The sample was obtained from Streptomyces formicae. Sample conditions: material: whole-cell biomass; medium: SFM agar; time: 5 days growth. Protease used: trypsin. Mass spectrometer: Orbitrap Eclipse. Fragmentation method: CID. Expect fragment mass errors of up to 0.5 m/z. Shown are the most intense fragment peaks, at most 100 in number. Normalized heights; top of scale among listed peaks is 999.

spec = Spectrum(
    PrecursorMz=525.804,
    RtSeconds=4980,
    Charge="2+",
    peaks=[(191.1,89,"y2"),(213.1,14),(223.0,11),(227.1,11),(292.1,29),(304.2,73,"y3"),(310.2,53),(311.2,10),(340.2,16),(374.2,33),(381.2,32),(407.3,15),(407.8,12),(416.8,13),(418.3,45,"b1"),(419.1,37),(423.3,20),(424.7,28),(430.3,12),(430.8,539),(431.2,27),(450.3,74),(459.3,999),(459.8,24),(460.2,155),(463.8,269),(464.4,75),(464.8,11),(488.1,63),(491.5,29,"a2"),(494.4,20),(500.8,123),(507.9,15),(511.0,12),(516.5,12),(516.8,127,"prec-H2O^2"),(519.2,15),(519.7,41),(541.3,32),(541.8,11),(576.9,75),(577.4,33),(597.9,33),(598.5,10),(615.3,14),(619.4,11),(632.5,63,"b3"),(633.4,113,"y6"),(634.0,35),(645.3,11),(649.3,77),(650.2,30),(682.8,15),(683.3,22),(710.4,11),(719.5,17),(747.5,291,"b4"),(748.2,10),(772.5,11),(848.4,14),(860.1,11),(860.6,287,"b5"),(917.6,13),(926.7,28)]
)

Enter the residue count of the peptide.
Number of residues: 7.

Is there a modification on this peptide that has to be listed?
Yes, it is modified: a TMTpro tag on the N-terminus.

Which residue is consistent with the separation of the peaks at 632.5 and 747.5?
That is a gap of 115.0, so it matches aspartate (D) (residue mass 115.0).

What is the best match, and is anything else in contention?
- [TMTpro]-ITLDLGD, very strong